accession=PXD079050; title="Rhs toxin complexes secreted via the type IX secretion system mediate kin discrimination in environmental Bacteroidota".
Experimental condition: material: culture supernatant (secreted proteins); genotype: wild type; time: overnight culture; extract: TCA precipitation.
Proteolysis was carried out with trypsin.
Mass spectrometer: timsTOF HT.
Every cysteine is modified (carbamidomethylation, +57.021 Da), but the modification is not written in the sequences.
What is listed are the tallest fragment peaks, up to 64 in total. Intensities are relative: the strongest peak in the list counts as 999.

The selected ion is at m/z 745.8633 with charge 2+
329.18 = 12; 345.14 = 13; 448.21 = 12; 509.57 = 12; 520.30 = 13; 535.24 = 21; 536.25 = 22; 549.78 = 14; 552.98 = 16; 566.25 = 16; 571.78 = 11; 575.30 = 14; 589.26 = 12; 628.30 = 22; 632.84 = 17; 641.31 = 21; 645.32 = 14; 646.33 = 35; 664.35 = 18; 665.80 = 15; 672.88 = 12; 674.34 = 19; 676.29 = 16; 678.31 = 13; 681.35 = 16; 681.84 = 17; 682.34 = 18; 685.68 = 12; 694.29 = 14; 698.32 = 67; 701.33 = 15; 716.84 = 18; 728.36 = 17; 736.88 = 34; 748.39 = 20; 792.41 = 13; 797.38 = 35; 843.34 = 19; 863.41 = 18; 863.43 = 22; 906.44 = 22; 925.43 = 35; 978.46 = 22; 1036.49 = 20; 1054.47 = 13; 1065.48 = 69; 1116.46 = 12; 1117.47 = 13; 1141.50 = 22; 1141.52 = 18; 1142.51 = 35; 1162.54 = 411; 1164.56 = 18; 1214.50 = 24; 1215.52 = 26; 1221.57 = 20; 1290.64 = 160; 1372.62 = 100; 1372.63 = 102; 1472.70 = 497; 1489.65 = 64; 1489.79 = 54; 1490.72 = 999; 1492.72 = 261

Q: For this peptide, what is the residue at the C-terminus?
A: R (arginine).

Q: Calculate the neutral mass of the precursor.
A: 1489.712 Da; that is (m/z − 1.00728) times 2.

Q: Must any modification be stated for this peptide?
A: No modification to report.

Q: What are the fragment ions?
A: precursor (1490.72) | y10 (1162.54) | y11 (1290.64) | y9 (1065.48) | b6 (628.30) | y8 (978.46) | y7 (863.43) | y6 (748.39) | y12²⁺ 13C (681.84) | y12²⁺ (681.35) | b3 (329.18)

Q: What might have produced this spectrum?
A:
1. EAKPSDDEVLTMR (near certain, 99%)

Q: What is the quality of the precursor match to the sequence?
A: Using the theoretical m/z of 745.8614, one obtains an error of +2.5 ppm.